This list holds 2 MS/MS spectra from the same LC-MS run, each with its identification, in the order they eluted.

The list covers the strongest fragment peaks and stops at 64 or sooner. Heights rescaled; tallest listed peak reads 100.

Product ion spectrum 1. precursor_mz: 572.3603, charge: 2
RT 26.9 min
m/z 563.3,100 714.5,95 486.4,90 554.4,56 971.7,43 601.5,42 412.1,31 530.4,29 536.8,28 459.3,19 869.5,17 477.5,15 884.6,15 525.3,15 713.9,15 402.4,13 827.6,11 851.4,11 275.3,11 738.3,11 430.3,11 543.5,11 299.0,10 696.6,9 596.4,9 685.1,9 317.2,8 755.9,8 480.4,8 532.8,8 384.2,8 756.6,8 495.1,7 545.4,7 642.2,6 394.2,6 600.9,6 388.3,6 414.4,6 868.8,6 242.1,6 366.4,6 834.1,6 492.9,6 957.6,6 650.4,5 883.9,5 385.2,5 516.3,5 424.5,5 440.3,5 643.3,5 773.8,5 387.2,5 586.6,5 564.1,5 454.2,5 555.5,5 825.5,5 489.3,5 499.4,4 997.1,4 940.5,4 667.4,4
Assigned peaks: {"y_2": 275.3, "y_3": 388.3, "y_4": 459.3, "y_5": 530.4, "y_6": 601.5, "y_7": 714.5, "y_8": 827.6, "y_8++": 414.4, "y_9": 884.6, "y_10": 971.7, "y_10++": 486.4, "y_11++": 536.8, "b_4": 317.2, "b_5": 430.3, "b_6": 543.5, "b_9": 756.6, "b_10": 869.5, "y_10-H2O++": 477.5, "b_3-H2O": 242.1, "b_6-H2O": 525.3, "b_7-H2O": 596.4, "b_8-H2O": 667.4, "a_5": 402.4, "precursor-H2O++": 563.3}
Top hit: ATSGILAAALKK (confidence 0.99)
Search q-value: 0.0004

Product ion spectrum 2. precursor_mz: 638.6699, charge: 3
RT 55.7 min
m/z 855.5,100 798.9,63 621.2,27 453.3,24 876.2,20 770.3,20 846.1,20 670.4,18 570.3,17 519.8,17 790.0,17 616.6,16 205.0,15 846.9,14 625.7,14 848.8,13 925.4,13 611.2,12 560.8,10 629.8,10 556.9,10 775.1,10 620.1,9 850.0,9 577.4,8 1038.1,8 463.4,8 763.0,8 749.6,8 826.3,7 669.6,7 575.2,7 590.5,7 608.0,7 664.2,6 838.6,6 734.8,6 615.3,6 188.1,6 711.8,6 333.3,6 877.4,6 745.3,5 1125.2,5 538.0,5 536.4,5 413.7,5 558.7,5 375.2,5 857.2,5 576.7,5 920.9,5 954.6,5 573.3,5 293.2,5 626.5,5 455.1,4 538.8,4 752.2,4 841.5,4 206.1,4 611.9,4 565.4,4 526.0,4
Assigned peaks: {"y_1": 205.0, "y_3": 375.2, "y_5": 575.2, "y_7": 775.1, "y_8": 876.2, "b_8": 826.3, "b_9": 925.4, "b_9++": 463.4, "b_10++": 519.8, "b_11++": 570.3, "b_13++": 670.4, "b_14++": 734.8, "b_15++": 770.3, "b_16++": 798.9, "b_17++": 855.5, "b_12-H2O++": 625.7, "b_16-H2O++": 790.0, "a_2": 188.1, "y_8 iso1": 877.4}
Top hit: NTAIDTPIVITEAEAGLW (confidence 0.90)
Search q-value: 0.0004

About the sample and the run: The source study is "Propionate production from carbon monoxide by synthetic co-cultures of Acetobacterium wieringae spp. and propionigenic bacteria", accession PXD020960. The study's record names Acetobacterium wieringae and Anaerotignum neopropionicum DSM 3847. Cell pellets lysed in SDS buffer with sonication; 60 µg protein run shortly on SDS-PAGE, lane cut into four slices, reduced, alkylated, in-gel trypsin digested, C18 cleanup; nanoLC C18 reversed phase, LTQ-Orbitrap XL positive mode, data-dependent CID MS/MS, label-free quantitation. Recorded for this sample: strain: Acetobacterium wieringae strain JM + Anaerotignum neopropionicum DSM 3847; material: cell pellet; treatment: carbon monoxide with 20 mM acetate; medium: basal medium with 1 mM formate, 0.1 g/L yeast extract, 20 mM acetate, CO/N2/CO2 (50:30:20) headspace; time: day 15; extract: SDS lysate, in-gel trypsin digest; fraction: gel slice 2. Digestion of the proteins employed trypsin. The experiment used CID for fragmentation. MS2 resolution: low (0.5 m/z tolerance).